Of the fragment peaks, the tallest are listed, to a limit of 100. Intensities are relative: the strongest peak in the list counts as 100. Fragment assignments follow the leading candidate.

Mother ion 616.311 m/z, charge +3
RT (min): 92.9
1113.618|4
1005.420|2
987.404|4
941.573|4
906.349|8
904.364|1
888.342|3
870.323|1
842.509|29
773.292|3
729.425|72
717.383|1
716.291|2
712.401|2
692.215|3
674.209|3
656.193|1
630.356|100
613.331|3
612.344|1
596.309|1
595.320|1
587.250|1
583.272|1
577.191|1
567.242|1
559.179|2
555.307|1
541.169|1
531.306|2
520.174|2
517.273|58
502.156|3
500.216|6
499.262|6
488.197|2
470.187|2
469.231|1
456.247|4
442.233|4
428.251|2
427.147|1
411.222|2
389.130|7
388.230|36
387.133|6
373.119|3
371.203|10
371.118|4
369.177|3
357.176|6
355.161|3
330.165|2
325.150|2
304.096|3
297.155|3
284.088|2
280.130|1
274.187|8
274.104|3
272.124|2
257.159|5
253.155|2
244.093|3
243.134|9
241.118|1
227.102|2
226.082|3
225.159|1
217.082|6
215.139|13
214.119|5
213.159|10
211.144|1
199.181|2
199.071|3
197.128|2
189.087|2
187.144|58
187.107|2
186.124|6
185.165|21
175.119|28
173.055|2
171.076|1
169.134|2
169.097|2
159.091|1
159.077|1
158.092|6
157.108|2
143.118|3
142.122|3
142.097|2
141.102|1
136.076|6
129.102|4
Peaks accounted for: y(1)-H2O at 157.108; y(1)-NH3 at 158.092; int(DG) at 173.055; y(1) at 175.119; int(VL-CO) at 185.165; int(NV-CO) at 186.124; a(2) at 187.144; int(SE-CO) at 189.087; b(2)-H2O at 197.128; int(SE-H2O) at 199.071; int(VL) at 213.159; int(NV) at 214.119; b(2) at 215.139; int(SE) at 217.082; int(EN-H2O) at 226.082; int(LE) at 243.134; int(EN) at 244.093; y(2)-NH3 at 257.159; int(GDV) at 272.124; int(SEG) at 274.104; y(2) at 274.187; int(DGM) at 304.096; b(3) at 330.165; int(LEN) at 357.176; b(4)-H2O at 369.177; y(3)-NH3 at 371.203; y(3) at 388.230; int(SEGD) at 389.130; int(VLEN) at 456.247; y(4)-H2O at 499.262; b(5)-H2O at 500.216; y(4) at 517.273; b(6)-H2O at 587.250; y(5)-H2O at 612.344; y(5)-NH3 at 613.331; y(5) at 630.356; y(6)-NH3 at 712.401; b(7)-H2O at 716.291; y(6) at 729.425; y(7) at 842.509; b(9)-H2O at 888.342; b(9) at 906.349; y(8) at 941.573; b(10)-H2O at 987.404; b(10) at 1005.420; y(10) at 1113.618
ID: TIDGMSEGDVLVLENVR
Assignment confidence: near certain, 99%
Modifications: none
Molecular formula: C77H131N21O29S
Theoretical neutral mass: 1845.9142 Da
Matched intensity: 84%
Bonds covered: 11 of 16
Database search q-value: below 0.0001
Source protein: Phosphoglycerate kinase (pgk, A0A0B6ALM1)
Position in protein: 102-118
Organism: Priestia megaterium
Order not shown by the fragments: T1-I2, G4-E7, G8-D9

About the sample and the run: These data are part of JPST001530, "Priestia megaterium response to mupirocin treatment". The origin of the sample is Priestia megaterium NBRC 15308 = ATCC 14581. The sample: strain: NBRC 15308 (ATCC 14581). Digestion protease: trypsin. Spectrometer: Q Exactive.